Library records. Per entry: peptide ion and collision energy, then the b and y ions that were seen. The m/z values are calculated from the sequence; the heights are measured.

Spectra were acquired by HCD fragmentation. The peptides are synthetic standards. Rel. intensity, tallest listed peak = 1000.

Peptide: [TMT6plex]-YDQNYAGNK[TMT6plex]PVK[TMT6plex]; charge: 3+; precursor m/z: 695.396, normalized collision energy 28
  (376.28 200) [y1]
  (393.23 140) [b1]
  (465.33 190) [y4²⁺]
  (508.26 500) [b2]
  (522.35 120) [y5²⁺]
  (550.86 250) [y6²⁺]
  (572.40 670) [y3]
  (586.38 150) [y7²⁺]
  (636.32 70) [b3]
  (667.91 100) [y8²⁺]
  (724.93 120) [y9²⁺]
  (750.36 100) [b4]
  (756.90 1000) [b9²⁺]
  (788.96 610) [y10²⁺]
  (846.48 210) [y11²⁺]
  (854.96 110) [b11²⁺]
  (913.43 80) [b5]
  (984.46 60) [b6]
  (1041.48 40) [b7]

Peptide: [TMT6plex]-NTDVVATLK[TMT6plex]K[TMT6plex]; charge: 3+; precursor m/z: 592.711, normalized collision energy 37
  (344.21 280) [b1]
  (376.28 930) [y1]
  (445.26 120) [b2]
  (474.34 310) [y4²⁺]
  (509.85 350) [y5²⁺]
  (559.39 350) [y6²⁺]
  (560.29 1000) [b3]
  (608.92 670) [y7²⁺]
  (659.36 500) [b4]
  (666.44 170) [y8²⁺]
  (700.93 200) [b9²⁺]
  (716.96 250) [y9²⁺]
  (733.53 220) [y2]
  (758.42 340) [b5]
  (829.46 250) [b6]
  (846.62 130) [y3]
  (930.51 110) [b7]
  (947.67 200) [y4]
  (1018.70 350) [y5]
  (1117.77 120) [y6]

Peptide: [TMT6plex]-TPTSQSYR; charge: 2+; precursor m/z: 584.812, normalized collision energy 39
  (175.12 420) [y1]
  (331.22 660) [b1]
  (338.18 60) [y2]
  (419.71 40) [y7²⁺]
  (425.21 50) [y3]
  (529.32 150) [b3]
  (553.27 30) [y4]
  (616.35 130) [b4]
  (640.30 80) [y5]
  (741.35 60) [y6]
  (744.41 150) [b5]
  (831.44 200) [b6]
  (838.41 1000) [y7]
  (994.50 100) [b7]

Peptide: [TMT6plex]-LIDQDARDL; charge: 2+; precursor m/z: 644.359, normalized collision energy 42
  (132.10 50) [y1]
  (247.13 90) [y2]
  (343.25 550) [b1]
  (403.23 50) [y3]
  (456.34 240) [b2]
  (474.27 1000) [y4]
  (521.30 40) [b7²⁺]
  (571.37 540) [b3]
  (578.81 40) [b8²⁺]
  (589.29 30) [y5]
  (699.42 80) [b4]
  (717.35 210) [y6]
  (814.45 410) [b5]
  (832.38 80) [y7]
  (885.49 60) [b6]
  (945.46 90) [y8]

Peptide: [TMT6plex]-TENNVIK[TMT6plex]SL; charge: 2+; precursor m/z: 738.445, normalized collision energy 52
  (132.10 10) [y1]
  (331.22 850) [b1]
  (460.26 730) [b2]
  (574.30 760) [b3]
  (576.39 210) [y3]
  (688.35 1000) [b4]
  (689.48 60) [y4]
  (787.41 180) [b5]
  (788.54 10) [y5]
  (900.50 40) [b6]

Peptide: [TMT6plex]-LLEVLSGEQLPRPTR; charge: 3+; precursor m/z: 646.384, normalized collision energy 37
  (175.12 500) [y1]
  (313.69 202) [y5²⁺]
  (343.25 458) [b1]
  (370.23 85) [y6²⁺]
  (373.22 330) [y3]
  (434.26 681) [y7²⁺]
  (456.34 266) [b2]
  (498.78 32) [y8²⁺]
  (527.29 85) [y9²⁺]
  (529.32 21) [y4]
  (570.81 160) [y10²⁺]
  (585.38 851) [b3]
  (626.37 223) [y5]
  (627.35 255) [y11²⁺]
  (676.89 436) [y12²⁺]
  (684.45 1000) [b4]
  (739.46 64) [y6]
  (741.41 362) [y13²⁺]
  (782.97 149) [b12²⁺]
  (797.53 458) [b5]
  (797.95 766) [y14²⁺]
  (867.52 96) [y7]
  (882.02 383) [b14²⁺]
  (884.57 192) [b6]
  (941.59 160) [b7]
  (996.56 11) [y8]
  (1053.58 53) [y9]
  (1070.63 319) [b8]
  (1140.61 85) [y10]
  (1198.69 160) [b9]
  (1253.70 53) [y11]
  (1311.77 53) [b10]
  (1352.76 21) [y12]

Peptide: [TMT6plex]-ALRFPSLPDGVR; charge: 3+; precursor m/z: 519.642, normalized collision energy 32
  (175.12 230) [y1]
  (272.15 60) [y5²⁺]
  (285.70 180) [b3²⁺]
  (301.21 20) [b1]
  (331.21 660) [y3]
  (359.23 50) [b4²⁺]
  (407.76 10) [b5²⁺]
  (414.29 30) [b2]
  (420.73 50) [y8²⁺]
  (451.28 50) [b6²⁺]
  (507.82 120) [b7²⁺]
  (543.29 260) [y5]
  (556.34 10) [b8²⁺]
  (570.39 10) [b3]
  (613.86 1000) [b9²⁺]
  (628.86 30) [y11²⁺]
  (642.37 340) [b10²⁺]
  (656.37 50) [y6]
  (691.90 180) [b11²⁺]
  (743.40 50) [y7]
  (840.46 140) [y8]
  (987.53 50) [y9]
  (1014.63 20) [b7]
  (1283.73 20) [b10]

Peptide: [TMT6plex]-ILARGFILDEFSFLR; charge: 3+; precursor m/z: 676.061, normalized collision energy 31
  (175.12 420) [y1]
  (288.20 40) [y2]
  (342.24 210) [b4²⁺]
  (343.25 80) [b1]
  (370.75 40) [b5²⁺]
  (435.27 30) [y3]
  (444.29 60) [b6²⁺]
  (456.34 30) [b2]
  (500.83 70) [b7²⁺]
  (522.30 80) [y4]
  (527.38 40) [b3]
  (557.37 90) [b8²⁺]
  (614.88 1000) [b9²⁺]
  (669.37 230) [y5]
  (679.41 290) [b10²⁺]
  (752.94 150) [b11²⁺]
  (785.92 20) [y13²⁺]
  (796.46 310) [b12²⁺]
  (798.41 570) [y6]
  (842.46 150) [y14²⁺]
  (869.99 310) [b13²⁺]
  (913.44 280) [y7]
  (926.53 190) [b14²⁺]
  (1026.53 250) [y8]
  (1139.61 60) [y9]
  (1286.68 20) [y10]
  (1343.70 120) [y11]

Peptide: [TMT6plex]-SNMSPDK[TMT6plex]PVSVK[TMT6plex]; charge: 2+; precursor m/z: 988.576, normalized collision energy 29
  (317.20 70) [b1]
  (376.28 390) [y1]
  (431.25 80) [b2]
  (475.34 120) [y2]
  (558.38 1000) [y6²⁺]
  (562.29 190) [b3]
  (562.38 280) [y3]
  (609.83 60) [b7²⁺]
  (649.32 400) [b4]
  (664.42 220) [y8²⁺]
  (751.41 120) [b10²⁺]
  (758.50 380) [y5]
  (773.46 60) [y10²⁺]
  (800.94 170) [b11²⁺]
  (830.48 60) [y11²⁺]
  (861.40 890) [b6]
  (1115.76 740) [y6]
  (1218.66 270) [b7]
  (1327.83 200) [y8]
  (1501.81 50) [b10]
  (1600.88 70) [b11]